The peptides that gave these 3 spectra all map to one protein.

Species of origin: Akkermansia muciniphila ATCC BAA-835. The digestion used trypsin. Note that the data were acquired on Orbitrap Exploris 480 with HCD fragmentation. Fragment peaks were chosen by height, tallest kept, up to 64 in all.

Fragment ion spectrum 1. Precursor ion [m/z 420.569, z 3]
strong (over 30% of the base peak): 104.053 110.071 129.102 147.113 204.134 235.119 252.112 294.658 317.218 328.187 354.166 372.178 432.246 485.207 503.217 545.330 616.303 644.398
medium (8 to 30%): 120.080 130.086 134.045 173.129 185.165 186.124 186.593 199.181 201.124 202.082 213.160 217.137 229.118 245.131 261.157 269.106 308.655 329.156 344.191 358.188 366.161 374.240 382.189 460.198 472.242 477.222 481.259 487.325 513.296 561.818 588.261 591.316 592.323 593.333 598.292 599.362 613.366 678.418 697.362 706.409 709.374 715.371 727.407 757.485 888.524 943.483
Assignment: HPHMIVLDLGK
Chance of being right: 0.99
Runners-up: none found
Annotated peaks: 354.17 b3-H2O | 644.40 y6 | 545.33 y5 | 503.22 b4 | 317.22 y3 | 110.07 imm. H | 372.18 b3 | 204.13 y2 | 235.12 b2 | 104.05 imm. M | 432.25 y4 | 129.10 y1-H2O | 485.21 b4-H2O | 616.30 b5 | 328.19 VLD internal | 252.11 b4++ | 147.11 y1 | 308.66 b5++ | 185.17 IV-CO internal | 598.29 b5-H2O | 757.49 y7 | 130.09 y1-NH3 | 269.11 HM internal | 358.19 b6++ | 382.19 HMI internal | 217.14 MI-CO internal | 715.37 b6 | 888.52 y8 | 472.24 b8++ | 201.12 LD-CO internal | 213.16 IV internal | 186.12 y2-H2O | 513.30 y9++ | 229.12 LD internal | 366.16 PHM internal | 943.48 b8 | 481.26 HMIV internal | 697.36 b6-H2O | 186.59 b3++ | 245.13 MI internal | 561.82 y10++

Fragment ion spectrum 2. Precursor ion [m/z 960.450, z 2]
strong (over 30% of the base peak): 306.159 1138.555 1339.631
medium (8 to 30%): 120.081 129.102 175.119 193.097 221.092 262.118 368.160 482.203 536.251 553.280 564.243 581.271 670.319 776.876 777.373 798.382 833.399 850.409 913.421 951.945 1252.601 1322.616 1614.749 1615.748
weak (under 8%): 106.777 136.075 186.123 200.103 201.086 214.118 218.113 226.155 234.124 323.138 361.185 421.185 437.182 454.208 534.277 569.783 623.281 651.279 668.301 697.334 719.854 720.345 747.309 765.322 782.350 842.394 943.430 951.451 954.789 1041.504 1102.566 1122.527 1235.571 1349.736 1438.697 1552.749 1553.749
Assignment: GYFNVSNPKDTYLDMR
Chance of being right: 0.99
Runners-up: none found
Annotated peaks: 306.16 y2 | 1138.56 y9 | 1339.63 y11 | 120.08 imm. F | 798.38 y6 | 1252.60 y10 | 262.12 FN internal | 482.20 b4 | 368.16 b3 | 581.27 b5 | 951.95 parent-NH3++ | 193.10 a2 | 1322.62 y11-NH3 | 850.41 y14++ | 1615.75 b14 M+1 | 221.09 b2 | 1614.75 b14 | 777.37 y13++ M+1 | 553.28 a5 | 776.88 y13++ | 175.12 y1 | 564.24 b5-NH3 | 670.32 y11++ | 1438.70 y12 | 719.85 y12++ | 697.33 y5 | 421.19 y3 | 1041.50 y8 | 1235.57 y10-NH3 | 951.45 parent-H2O++ | 569.78 y9++ | 1122.53 b10 | 136.08 imm. Y | 214.12 NV internal | 361.19 FNV internal | 668.30 b6 | 1553.75 y13 M+1 | 765.32 b7-NH3 | 651.28 b6-NH3 | 226.16 PK internal | 186.12 NV-CO internal | 1552.75 y13 | 234.12 FN-CO internal | 454.21 a4 | 782.35 b7

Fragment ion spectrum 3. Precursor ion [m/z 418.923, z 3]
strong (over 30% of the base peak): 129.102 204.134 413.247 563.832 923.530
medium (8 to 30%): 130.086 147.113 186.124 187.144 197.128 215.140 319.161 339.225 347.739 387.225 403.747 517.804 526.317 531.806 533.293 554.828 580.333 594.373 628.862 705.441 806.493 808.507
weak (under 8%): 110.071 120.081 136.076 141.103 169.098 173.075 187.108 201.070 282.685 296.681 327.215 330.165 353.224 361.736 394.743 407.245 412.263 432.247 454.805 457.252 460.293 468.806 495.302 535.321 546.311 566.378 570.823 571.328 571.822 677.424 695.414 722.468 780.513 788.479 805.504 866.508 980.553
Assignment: KGIRGPITLDGK
Chance of being right: 0.99
Runners-up: none found
Annotated peaks: 563.83 y11++ | 204.13 y2 | 129.10 y1-H2O | 413.25 parent-NH3+++ | 517.80 b10-NH3++ | 147.11 y1 | 533.29 y5 | 526.32 b10++ | 130.09 y1-NH3 | 319.16 y3 | 554.83 b11++ | 187.14 IT-CO internal | 403.75 b8-NH3++ | 705.44 b7-NH3 | 186.12 b2 | 215.14 IT internal | 197.13 IT-H2O internal | 806.49 b8-NH3 | 432.25 y4 | 361.74 b7++ | 412.26 b8++ | 722.47 b7 | 353.22 b7-NH3++ | 546.31 b11-NH3++ | 495.30 b5-NH3 | 535.32 y10++ | 805.50 b8-H2O | 296.68 b6-NH3++ | 468.81 b9++ | 330.17 TLD internal | 169.10 b2-NH3 | 327.22 GIR internal | 187.11 y2-NH3 | 460.29 b9-NH3++ | 141.10 b3-H2O++

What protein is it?
Beta-galactosidase (Amuc_1686, B2UM60).

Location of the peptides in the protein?
KGIRGPITLDGK (487-498), GYFNVSNPKDTYLDMR (533-548), HPHMIVLDLGK (734-744).

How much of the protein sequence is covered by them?
Residues covered: 39; residues in the protein: 780; coverage: 5%.